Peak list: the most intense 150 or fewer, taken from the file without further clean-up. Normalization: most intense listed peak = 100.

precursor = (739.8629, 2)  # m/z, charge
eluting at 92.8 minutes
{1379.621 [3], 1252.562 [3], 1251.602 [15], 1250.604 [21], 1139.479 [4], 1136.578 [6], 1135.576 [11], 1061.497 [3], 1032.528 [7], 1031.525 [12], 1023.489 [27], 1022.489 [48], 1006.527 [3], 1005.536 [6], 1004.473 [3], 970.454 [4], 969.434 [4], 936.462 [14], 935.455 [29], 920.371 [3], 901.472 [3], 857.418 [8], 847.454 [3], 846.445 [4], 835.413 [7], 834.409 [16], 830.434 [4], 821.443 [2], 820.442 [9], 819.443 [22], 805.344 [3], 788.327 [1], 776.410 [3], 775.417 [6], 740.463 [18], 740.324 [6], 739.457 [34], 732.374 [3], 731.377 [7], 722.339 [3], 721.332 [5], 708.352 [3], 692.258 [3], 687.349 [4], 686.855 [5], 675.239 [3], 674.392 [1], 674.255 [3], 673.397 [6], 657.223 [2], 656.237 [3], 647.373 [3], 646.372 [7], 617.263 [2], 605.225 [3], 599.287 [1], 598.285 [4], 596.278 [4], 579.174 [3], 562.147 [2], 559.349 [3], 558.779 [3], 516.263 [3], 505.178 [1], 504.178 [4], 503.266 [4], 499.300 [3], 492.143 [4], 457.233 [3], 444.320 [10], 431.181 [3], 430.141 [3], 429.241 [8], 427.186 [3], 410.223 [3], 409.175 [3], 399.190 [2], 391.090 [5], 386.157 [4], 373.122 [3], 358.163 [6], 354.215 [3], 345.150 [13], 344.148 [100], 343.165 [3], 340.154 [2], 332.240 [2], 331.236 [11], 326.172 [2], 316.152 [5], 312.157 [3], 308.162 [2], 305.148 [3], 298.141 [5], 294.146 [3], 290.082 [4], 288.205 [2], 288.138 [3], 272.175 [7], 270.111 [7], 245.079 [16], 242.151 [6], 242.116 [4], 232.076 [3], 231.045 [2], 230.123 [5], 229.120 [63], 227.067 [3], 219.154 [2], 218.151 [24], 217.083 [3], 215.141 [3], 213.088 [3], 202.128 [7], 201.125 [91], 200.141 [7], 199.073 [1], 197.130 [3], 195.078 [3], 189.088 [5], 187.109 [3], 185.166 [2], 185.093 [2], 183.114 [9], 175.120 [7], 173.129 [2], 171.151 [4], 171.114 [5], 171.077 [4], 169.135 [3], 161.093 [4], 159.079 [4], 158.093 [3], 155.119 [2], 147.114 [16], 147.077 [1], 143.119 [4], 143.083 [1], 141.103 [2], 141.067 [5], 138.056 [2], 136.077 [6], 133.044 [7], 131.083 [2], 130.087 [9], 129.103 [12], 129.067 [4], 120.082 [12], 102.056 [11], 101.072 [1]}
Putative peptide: VEDLSTC[Carbamidomethyl]N[Deamidated]DLIAK 0.99
Error: +9.6 ppm | Share of listed intensity explained: 58% | Cleavages seen: 11 of 12 | From protein: Oxysterol-binding protein 1 (OSBP, P22059) | Protein positions: 218-230 | Taxon: Homo sapiens | Precursor neutral mass: 1477.711 Da | Order taken from the database: V1-E2
Explained peaks:
| m/z | ion |
|---|---|
| 147.114 | y1+ |
| 218.151 | y2+ |
| 331.236 | y3+ |
| 444.320 | y4+ |
| 559.349 | y5+ |
| 834.409 | y7+ |
| 935.455 | y8+ |
| 1022.489 | y9+ |
| 1135.576 | y10+ |
| 1250.604 | y11+ |
| 229.120 | b2+ |
| 344.148 | b3+ |
| 457.233 | b4+ |
| 805.344 | b7+ |
| 920.371 | b8+ |
| 129.103 | y1-H2O+ |
| 130.087 | y1-NH3+ |
| 200.141 | y2-H2O+ |
| 1004.473 | y9-H2O+ |
| 201.125 | a2+ |
| 316.152 | a3+ |
| 161.093 | internal ST-CO |
| 171.077 | internal ST-H2O |
| 189.088 | internal ST |
| 217.083 | internal ED-CO |
| 227.067 | internal ED-H2O |
| 245.079 | internal ED |
| 340.154 | internal EDL-H2O |
| 358.163 | internal EDL |
| 492.143 | internal TC[Carbamidomethyl]N[Deamidated]D |
| 504.178 | internal C[Carbamidomethyl]N[Deamidated]DL |
| 102.056 | immonium E |
| 133.044 | immonium C(cam) |
| 202.128 | a2+ 13C |
| 219.154 | y2+ 13C |
| 230.123 | b2+ 13C |
| 332.240 | y3+ 13C |
| 345.150 | b3+ 13C |
| 505.178 | internal C[Carbamidomethyl]N[Deamidated]DL 13C |
| 835.413 | y7+ 13C |
| 936.462 | y8+ 13C |
| 1023.489 | y9+ 13C |
| 1136.578 | y10+ 13C |
| 1251.602 | y11+ 13C |

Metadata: This one is from Homo sapiens. Conditions of this sample: method: Q Exactive, LC-MS/MS. The digest was prepared with trypsin. How were the ions fragmented? By HCD.